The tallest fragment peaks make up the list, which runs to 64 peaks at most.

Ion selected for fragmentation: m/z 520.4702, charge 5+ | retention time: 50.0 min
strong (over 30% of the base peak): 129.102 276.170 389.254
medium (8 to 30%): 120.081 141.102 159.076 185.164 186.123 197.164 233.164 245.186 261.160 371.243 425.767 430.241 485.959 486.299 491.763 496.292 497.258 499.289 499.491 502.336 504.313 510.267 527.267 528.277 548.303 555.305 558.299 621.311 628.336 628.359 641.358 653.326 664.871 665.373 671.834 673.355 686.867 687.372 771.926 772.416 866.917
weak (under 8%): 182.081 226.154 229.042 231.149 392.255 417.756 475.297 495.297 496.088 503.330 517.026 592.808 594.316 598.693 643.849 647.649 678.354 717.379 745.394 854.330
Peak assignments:
497.258: y4
491.763: y8++
548.303: y9++ +L
671.834: y11++ +SC(cam)
866.917: y14++ +ENF
653.326: y16+++ +PK
186.123: b1 +(cam)-K
528.277: b5
641.358: b6 +I
555.305: b10++
510.267: b5-H2O
120.081: immonium F
Candidate: (cam)-KSAPSIPKENFSC(cam)LTRLDHNRA - 0.25 or K(cam)SAPSIPKENFSC(cam)LTRLDHNRA - 0.05
The doubt is over which residue is modified.
Precursor neutral mass: 2597.315 Da

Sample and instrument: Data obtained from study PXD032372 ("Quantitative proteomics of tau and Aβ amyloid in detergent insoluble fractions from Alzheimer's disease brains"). Organism: Homo sapiens. Sample details: material: frontal cortex; clinical group: Alzheimer's disease. Peptides were produced with Lys-N as the protease. For these measurements the instrument was Orbitrap Eclipse and fragmentation was done by HCD.